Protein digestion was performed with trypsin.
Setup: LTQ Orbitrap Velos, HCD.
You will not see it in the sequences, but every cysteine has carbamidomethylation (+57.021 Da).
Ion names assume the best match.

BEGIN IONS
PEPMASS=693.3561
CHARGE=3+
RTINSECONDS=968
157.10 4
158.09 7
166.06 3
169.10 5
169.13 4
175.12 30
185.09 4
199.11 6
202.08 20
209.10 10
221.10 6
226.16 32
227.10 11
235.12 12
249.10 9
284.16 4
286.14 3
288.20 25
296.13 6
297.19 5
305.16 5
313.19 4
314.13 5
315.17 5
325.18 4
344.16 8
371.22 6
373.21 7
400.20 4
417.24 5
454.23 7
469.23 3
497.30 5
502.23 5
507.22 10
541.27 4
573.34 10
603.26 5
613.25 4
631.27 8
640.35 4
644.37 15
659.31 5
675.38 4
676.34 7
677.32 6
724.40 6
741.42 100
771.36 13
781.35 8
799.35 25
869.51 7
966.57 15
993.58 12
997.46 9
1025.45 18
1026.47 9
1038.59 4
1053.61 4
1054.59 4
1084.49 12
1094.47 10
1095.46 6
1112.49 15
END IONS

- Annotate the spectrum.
  175.12 y1 +R | 288.20 y2 +I | 417.24 y3 +E | 573.34 y5 +GV | 644.37 y6 +A | 741.42 y7 +P | 371.22 y7^2 | 869.51 y8 +K | 966.57 y9 +P | 1053.61 y10 +S | 640.35 y12^2 +PE | 724.40 y14^2 +PA | 502.23 b4 | 631.27 b5 +E | 799.35 b7 +PA | 1025.45 b9 +PE | 1112.49 b10 +S | 158.09 y1-17 | 613.25 b5-18 | 781.35 b7-18 | 1094.47 b10-18 | 1095.46 b10-17 | 771.36 a7 | 997.46 a9 | 1084.49 a10 | 157.10 internal GV | 169.10 internal PA | 185.09 internal SP | 199.11 internal EP-28 | 226.16 internal PK | 227.10 internal EP | 313.19 internal SPK | 314.13 internal PES | 325.18 internal PAGV | 454.23 internal PAGVE

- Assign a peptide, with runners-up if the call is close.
  EESREPAPESPKPAGVEIR (99%)

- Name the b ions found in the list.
  b4, b5, b7, b9 and b10.